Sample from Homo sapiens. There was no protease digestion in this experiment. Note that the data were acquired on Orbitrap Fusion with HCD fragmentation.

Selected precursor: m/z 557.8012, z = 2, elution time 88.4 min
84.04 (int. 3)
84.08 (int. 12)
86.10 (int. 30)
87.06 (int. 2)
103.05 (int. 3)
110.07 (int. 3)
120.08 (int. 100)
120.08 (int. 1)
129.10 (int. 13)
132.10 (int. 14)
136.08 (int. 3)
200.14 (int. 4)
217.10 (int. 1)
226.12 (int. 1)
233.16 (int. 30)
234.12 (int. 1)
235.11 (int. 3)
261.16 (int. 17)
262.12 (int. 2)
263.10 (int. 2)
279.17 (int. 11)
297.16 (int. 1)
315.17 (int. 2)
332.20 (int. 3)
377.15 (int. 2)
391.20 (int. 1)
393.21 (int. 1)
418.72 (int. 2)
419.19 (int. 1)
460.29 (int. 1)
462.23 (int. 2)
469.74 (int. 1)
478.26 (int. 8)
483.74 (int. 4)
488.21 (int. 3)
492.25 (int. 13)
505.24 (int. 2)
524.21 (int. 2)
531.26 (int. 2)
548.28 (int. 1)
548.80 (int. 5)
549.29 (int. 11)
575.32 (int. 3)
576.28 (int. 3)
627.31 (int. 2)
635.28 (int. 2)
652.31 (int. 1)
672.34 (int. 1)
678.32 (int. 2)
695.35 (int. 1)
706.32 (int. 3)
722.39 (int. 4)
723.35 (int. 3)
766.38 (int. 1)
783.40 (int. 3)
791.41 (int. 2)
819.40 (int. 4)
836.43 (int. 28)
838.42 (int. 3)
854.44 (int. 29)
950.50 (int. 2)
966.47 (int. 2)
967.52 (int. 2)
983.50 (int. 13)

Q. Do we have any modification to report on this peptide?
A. No modification to report.

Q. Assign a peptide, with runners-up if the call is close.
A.
1. FLAKDFNFL, 99%

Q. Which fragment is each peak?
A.
  84.08 immonium K-NH3
  86.10 immonium L/I
  87.06 immonium N
  120.08 immonium F
  132.10 y(1)
  200.14 int AK
  233.16 a(2)
  234.12 int FN-CO
  235.11 int DF-CO
  261.16 b(2)
  262.12 int FN
  263.10 int DF
  279.17 y(2)
  315.17 int AKD
  332.20 b(3)
  377.15 int DFN
  391.20 int KDF
  393.21 y(3)
  418.72 b(7)²⁺
  460.29 b(4)
  462.23 int AKDF
  483.74 b(8)-NH3²⁺
  492.25 b(8)²⁺
  505.24 int KDFN
  524.21 int DFNF
  548.80 prec-H2O²⁺
  549.29 prec-NH3²⁺
  575.32 b(5)
  722.39 b(6)
  766.38 y(6)-NH3
  783.40 y(6)
  819.40 b(7)-NH3
  836.43 b(7)
  854.44 y(7)
  950.50 y(8)-NH3
  966.47 b(8)-NH3
  967.52 y(8)
  983.50 b(8)

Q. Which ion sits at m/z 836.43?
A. You are looking at b(7) at m/z 836.43, which corresponds to the first 7 residues (FLAKDFN), charge 1+.

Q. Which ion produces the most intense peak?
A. Peak m/z 120.08 -> immonium F: the immonium ion of phenylalanine.